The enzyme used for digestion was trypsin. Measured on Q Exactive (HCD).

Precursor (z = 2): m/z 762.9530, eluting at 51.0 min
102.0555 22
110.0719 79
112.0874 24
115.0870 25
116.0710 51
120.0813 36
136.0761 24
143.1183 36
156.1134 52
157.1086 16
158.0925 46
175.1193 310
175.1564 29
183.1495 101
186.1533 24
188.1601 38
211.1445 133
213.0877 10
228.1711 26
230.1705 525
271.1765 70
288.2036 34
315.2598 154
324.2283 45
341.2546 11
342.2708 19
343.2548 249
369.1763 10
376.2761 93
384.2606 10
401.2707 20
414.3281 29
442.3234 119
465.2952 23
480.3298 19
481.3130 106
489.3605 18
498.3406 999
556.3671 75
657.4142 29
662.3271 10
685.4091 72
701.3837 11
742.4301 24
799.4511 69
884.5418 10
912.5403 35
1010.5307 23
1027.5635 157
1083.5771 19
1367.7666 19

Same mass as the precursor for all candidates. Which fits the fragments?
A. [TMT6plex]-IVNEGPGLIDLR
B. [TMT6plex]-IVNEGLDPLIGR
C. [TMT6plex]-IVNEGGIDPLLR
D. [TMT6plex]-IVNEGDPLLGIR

C, i.e. [TMT6plex]-IVNEGGIDPLLR. How many b and y ions does each candidate match? 8 for A, 7 for B, 12 for C and 8 for D.

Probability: 0.99
Assignments: 498.3406 -> y4 | 230.1705 -> whole tag | 175.1193 -> y1 | 343.2548 -> b1 | 1027.5635 -> b8 | 315.2598 -> a1 | 211.1445 -> int(PL) | 442.3234 -> b2 | 481.3130 -> y4-NH3 | 183.1495 -> int(PL-CO) | 556.3671 -> b3 | 685.4091 -> b4 | 271.1765 -> y2-NH3 | 799.4511 -> b6 | 158.0925 -> y1-NH3 | 324.2283 -> int(PLL) | 912.5403 -> b7 | 288.2036 -> y2 | 657.4142 -> a4 | 414.3281 -> a2 | 112.0874 -> imm. R-NH3 | 742.4301 -> b5 | 1010.5307 -> b8-NH3 | 102.0555 -> imm. E | 480.3298 -> y4-H2O | 1083.5771 -> y10 | 157.1086 -> y1-H2O | 884.5418 -> a7 | 384.2606 -> y3-NH3 | 213.0877 -> int(DP)